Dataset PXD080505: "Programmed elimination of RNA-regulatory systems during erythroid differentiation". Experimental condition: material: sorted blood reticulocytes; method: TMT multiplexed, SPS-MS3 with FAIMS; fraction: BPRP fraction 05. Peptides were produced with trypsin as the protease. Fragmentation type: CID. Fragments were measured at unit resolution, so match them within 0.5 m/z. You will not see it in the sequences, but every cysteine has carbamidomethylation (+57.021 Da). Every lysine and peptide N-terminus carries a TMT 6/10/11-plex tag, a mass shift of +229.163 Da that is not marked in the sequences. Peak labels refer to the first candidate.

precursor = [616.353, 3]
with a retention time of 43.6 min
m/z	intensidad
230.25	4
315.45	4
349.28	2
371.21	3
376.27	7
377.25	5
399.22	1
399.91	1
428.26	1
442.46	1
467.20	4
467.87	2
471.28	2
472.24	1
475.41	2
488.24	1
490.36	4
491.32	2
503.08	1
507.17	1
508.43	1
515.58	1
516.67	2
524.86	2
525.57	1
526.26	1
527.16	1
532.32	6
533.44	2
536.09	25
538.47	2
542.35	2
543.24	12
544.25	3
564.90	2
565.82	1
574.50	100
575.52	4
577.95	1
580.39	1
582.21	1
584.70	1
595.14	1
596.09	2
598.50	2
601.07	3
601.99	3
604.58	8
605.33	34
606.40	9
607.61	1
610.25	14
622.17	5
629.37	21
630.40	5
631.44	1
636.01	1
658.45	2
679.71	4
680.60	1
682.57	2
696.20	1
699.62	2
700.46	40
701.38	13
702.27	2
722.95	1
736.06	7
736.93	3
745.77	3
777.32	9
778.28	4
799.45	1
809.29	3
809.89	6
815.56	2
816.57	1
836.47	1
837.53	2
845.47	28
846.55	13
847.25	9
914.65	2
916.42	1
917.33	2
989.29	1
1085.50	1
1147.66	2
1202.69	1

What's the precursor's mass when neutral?
Take the m/z, subtract 1.00728, multiply what remains by 3, and you get 1846.037 Da.

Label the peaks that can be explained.
376.27 y1, 475.41 y2, 532.32 y3, 629.37 y4, 700.46 y5, 914.65 y7, 536.09 y8^2, 736.06 y12^2, 377.25 b1, 490.36 b2, 605.33 b3, 777.32 b5, 467.20 b6^2, 574.50 b8^2, 658.45 b10^2, 491.32 b2 M+1, 533.44 y3 M+1, 606.40 b3 M+1, 630.40 y4 M+1, 701.38 y5 M+1, 778.28 b5 M+1

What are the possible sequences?
1) FIDGDRVDAPGVK (99%)

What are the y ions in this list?
y1, y2, y3, y4, y5, y7, y8 and y12.

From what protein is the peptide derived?
Xaa-Pro aminopeptidase 1 (Xpnpep1, Q6P1B1, Mus musculus), residues 236 to 248.

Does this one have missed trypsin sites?
Count: 1. Location: after R6.